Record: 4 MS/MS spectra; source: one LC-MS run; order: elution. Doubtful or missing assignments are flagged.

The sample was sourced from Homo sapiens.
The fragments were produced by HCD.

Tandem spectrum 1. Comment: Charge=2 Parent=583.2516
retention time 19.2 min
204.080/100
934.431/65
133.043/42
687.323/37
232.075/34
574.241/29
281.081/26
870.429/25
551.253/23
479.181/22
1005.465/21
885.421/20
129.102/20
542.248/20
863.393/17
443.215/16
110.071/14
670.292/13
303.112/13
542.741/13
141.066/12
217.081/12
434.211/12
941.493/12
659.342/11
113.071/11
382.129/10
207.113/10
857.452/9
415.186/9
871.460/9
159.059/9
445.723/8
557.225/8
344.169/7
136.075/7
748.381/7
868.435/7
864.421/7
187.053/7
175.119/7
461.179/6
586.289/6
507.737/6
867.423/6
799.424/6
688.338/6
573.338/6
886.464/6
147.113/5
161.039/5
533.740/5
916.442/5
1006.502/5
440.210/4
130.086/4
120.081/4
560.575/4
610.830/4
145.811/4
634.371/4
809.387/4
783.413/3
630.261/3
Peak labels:
133.04: a1
204.08: a2
217.08: y2-64
232.08: b2
281.08: y2
303.11: b3
344.17: b6(2+)
382.13: y3
434.21: b8-18(2+)
443.22: b8(2+)
479.18: y4
551.25: prec-64(2+)
574.24: b5
670.29: b6-17
687.32: b6
863.39: y7
867.42: b8-18
870.43: y8-64
885.42: b8
934.43: y8
1005.47: y9
Best hit: C[+57.0215]AADRLPTM[+15.9949]D [99%]
Modified residues: carbamidomethylation on C1 and oxidation on M9
Intensity explained: 63%
Bonds covered: 7 of 9

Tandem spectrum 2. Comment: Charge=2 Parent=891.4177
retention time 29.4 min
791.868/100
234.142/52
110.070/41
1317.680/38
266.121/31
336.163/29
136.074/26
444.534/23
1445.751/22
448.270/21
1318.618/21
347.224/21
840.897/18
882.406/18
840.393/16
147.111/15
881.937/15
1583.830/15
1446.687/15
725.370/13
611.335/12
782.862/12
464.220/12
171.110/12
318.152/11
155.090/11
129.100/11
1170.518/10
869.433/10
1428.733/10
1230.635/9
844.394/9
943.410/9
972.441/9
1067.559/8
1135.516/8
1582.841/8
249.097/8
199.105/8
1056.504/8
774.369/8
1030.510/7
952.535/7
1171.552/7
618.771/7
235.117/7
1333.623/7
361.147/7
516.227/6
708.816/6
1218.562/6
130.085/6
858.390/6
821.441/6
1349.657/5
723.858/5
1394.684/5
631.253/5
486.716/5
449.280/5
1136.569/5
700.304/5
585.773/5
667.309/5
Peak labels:
110.07: imm H
129.10: y1-18
130.09: y1-17
136.07: imm Y
147.11: y1
171.11: a2
199.11: b2
234.14: y2
235.12: int. PH
266.12: int. HQ
318.15: b3-18
336.16: b3
347.22: y3
448.27: y4
464.22: b4
611.34: y5
725.37: y6
782.86: y13-18(2+)
791.87: y13(2+)
821.44: y7-17
840.39: y14(2+)
840.90: y14(2+) M+1
882.41: prec-17(2+)
1170.52: b10
Best hit: TPHQSYDNLNYTLSK at M+1 [55%]; alternatively TPHQSYDN[+0.9840]LNYTLSK [30%]

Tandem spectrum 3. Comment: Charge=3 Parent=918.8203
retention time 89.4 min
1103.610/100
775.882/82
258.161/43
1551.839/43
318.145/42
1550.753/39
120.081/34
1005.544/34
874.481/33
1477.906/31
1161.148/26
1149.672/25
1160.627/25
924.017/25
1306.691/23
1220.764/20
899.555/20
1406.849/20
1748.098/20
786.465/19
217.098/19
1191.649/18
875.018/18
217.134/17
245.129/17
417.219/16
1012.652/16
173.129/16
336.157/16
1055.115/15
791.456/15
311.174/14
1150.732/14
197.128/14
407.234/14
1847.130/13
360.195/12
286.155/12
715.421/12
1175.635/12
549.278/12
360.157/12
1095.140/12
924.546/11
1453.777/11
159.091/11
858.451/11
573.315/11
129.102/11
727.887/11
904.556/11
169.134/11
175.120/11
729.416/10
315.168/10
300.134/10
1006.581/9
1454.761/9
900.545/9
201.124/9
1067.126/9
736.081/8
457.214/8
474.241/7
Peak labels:
120.08: imm F
159.09: imm W
217.10: b2-18
315.17: int. TVN
318.15: b3-18
336.16: b3
417.22: b4-18
874.48: y16(2+)
924.02: y17(2+)
1005.54: y18(2+)
1103.61: y20(2+)
1149.67: y10
1160.63: y21(2+)
Best hit: FSTVNPVYVGNVAWAHILALRALQD [90%]
Modified residues: none
Intensity explained: 31%
Bonds covered: 7 of 24

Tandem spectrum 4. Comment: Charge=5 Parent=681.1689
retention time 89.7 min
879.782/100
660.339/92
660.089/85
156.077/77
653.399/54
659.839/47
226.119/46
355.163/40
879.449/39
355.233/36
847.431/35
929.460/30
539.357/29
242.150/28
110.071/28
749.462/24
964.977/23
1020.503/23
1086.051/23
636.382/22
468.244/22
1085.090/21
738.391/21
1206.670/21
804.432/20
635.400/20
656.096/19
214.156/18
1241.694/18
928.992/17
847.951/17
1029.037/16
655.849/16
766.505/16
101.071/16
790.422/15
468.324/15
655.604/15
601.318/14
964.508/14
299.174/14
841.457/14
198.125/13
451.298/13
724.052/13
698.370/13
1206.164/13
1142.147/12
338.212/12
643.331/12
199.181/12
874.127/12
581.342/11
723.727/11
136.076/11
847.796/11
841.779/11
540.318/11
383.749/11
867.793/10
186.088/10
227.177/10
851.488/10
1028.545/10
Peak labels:
101.07: a1
110.07: imm H
136.08: imm Y
156.08: y1
214.16: a2
242.15: b2
299.17: int. LAN
338.21: b3-17
355.16: int. PQE
355.23: b3
451.30: b4-17
468.24: int. LPQE
468.32: b4
539.36: b5
601.32: y5
636.38: b6-17
643.33: y16(3+)
653.40: b6
749.46: b7-17
847.43: y14(2+)
879.45: y22(3+)
879.78: y22(3+) M+1
Best hit: QLLLANLPQELLQAYGKDYIEHLHGQFLH [90%]
Modified residues: none
Intensity explained: 44%
Bonds covered: 10 of 28